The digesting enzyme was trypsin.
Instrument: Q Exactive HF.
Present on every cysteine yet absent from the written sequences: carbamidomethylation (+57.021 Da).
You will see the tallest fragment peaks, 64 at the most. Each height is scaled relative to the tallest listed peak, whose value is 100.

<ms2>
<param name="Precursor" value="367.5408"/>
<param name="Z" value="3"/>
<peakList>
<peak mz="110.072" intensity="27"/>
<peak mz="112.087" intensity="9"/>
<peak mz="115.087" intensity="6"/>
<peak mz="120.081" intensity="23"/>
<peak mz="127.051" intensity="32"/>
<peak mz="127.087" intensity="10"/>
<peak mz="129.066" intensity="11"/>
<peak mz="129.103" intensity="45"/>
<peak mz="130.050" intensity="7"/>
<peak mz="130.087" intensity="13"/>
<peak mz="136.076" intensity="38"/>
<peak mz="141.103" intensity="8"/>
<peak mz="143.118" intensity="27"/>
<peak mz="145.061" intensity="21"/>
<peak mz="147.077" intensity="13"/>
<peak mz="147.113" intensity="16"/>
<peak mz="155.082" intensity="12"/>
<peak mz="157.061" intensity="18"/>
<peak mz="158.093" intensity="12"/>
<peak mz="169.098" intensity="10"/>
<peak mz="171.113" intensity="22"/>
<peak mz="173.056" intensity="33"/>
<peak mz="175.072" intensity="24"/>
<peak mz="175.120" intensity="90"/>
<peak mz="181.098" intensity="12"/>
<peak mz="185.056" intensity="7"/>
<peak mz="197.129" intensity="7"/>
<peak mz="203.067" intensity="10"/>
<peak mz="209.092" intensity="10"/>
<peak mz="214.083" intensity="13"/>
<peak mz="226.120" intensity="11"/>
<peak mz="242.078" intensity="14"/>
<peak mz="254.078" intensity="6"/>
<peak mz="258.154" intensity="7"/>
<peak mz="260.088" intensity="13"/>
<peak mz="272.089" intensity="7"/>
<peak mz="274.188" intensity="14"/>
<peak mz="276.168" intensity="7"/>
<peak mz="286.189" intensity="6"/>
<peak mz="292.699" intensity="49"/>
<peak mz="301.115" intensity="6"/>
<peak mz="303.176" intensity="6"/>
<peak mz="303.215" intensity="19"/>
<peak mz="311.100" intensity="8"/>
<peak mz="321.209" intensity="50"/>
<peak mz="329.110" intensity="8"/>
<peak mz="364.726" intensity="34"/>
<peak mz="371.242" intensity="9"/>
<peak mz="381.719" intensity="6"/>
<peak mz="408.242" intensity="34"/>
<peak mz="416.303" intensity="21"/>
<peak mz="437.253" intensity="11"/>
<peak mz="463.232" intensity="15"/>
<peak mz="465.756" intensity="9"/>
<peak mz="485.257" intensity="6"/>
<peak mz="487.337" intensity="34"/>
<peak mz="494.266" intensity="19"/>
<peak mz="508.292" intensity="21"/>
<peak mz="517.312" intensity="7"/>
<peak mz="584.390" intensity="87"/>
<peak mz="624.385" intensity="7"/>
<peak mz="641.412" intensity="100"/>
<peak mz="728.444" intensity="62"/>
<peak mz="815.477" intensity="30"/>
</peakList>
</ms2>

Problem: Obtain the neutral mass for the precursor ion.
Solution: The calculation (m/z − 1.00728) × 3 returns 1099.601 Da.

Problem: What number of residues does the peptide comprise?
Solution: The peptide has 11 residues.

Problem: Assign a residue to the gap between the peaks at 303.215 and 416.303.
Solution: Measured gap 113.088 versus residue mass 113.084: a match to leucine or isoleucine (L/I).

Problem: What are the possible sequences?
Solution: LGDSSGPALKR
Confidence in the match: high, 99%

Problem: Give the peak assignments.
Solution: imm R-NH3 112.087, int(SG-H2O) 127.051, int(GP-CO) 127.087, int(PA-CO) 141.103, a2 143.118, int(SG) 145.061, int(SS-CO) 147.077, int(GP) 155.082, int(SS-H2O) 157.061, y1-NH3 158.093, int(PA) 169.098, b2 171.113, int(GD) 173.056, int(SS) 175.072, y1 175.120, int(DS-H2O) 185.056, int(DS) 203.067, int(GPA) 226.120, int(GDS-H2O) 242.078, int(GDS) 260.088, y2-NH3 286.189, y5²⁺ 292.699, y2 303.215, y6²⁺ 321.209, y7²⁺ 364.726, y8²⁺ 408.242, y3 416.303, y9²⁺ 465.756, y10-H2O²⁺ 485.257, y4 487.337, y10²⁺ 494.266, y5 584.390, y6-NH3 624.385, y6 641.412, y7 728.444, y8 815.477

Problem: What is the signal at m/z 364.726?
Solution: At m/z 364.726 the ion is y7²⁺, which denotes the last 7 residues (SGPALKR), charge 2+.